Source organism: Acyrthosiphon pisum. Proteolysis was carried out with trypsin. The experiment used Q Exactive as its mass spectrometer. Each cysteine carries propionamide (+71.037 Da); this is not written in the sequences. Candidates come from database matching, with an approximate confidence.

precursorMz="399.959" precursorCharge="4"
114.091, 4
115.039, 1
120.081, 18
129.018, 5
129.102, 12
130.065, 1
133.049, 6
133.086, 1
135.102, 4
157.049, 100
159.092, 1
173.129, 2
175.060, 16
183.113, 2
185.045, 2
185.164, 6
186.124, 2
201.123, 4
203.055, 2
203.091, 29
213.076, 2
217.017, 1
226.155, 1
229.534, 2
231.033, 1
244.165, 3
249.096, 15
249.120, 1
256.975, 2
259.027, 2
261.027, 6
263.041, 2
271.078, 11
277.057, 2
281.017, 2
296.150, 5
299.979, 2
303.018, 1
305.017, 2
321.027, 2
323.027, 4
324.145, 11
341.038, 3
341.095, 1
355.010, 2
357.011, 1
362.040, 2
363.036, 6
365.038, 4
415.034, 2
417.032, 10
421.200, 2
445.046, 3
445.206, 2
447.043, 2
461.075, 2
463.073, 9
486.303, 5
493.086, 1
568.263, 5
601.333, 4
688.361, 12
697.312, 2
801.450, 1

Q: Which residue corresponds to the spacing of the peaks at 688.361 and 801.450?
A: With a residue mass of 113.084, leucine or isoleucine (L/I) matches the gap of 113.089.

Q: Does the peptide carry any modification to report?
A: Modifications to report: none.

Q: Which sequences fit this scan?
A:
1. HWPFEVISDGGKPK [firm, 99%]

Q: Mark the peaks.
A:
* 120.081 = imm F
* 129.102 = y_1-H2O
* 159.092 = imm W
* 226.155 = y_2-H2O
* 244.165 = y_2
* 296.150 = a_2
* 324.145 = b_2
* 421.200 = b_3
* 486.303 = y_5
* 568.263 = b_4
* 601.333 = y_6
* 688.361 = y_7
* 697.312 = b_5
* 801.450 = y_8

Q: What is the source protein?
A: Heat shock 70 kDa protein cognate 4 (A0A8R2A5A3), residues 90 to 103.

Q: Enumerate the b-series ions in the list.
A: b2, b3, b4 and b5.

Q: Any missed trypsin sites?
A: Zero.